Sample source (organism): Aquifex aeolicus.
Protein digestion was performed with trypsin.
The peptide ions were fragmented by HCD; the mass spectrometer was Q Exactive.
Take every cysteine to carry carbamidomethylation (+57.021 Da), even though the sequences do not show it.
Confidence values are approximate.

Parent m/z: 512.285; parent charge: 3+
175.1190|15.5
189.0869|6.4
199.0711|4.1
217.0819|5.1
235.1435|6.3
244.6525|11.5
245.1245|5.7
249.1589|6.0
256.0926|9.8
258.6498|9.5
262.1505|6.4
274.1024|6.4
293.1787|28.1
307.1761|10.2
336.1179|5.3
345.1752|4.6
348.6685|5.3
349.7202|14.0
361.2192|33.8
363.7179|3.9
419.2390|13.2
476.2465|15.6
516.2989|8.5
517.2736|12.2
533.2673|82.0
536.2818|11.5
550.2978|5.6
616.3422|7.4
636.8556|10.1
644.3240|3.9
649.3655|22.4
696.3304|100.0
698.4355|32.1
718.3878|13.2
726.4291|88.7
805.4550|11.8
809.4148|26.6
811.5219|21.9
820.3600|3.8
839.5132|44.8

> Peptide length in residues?
Its length is 13 residues.

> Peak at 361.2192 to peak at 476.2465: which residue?
They sit 115.0273 apart, and that matches aspartate (D) (residue mass 115.0269).

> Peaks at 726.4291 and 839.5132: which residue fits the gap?
Difference 113.0841, in line with leucine or isoleucine (L/I) (residue mass 113.0841).

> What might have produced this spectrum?
1. VYRPPIIYGDVSR (confident)

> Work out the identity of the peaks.
696.3304: y6
726.4291: b6
533.2673: y5
839.5132: b7
361.2192: y3
698.4355: a6
809.4148: y7
811.5219: a7
476.2465: y4
175.1190: y1
718.3878: y12++
419.2390: b3
307.1761: b5++
636.8556: y11++
258.6498: b4++
262.1505: y2
235.1435: a2
550.2978: y10-NH3++
348.6685: y6++
336.1179: internal-YGD
363.7179: b6++

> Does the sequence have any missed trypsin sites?
No.

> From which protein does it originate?
5-methyltetrahydropteroyltriglutamate--homocysteine methyltransferase (metE, O67606), residues 519 to 531.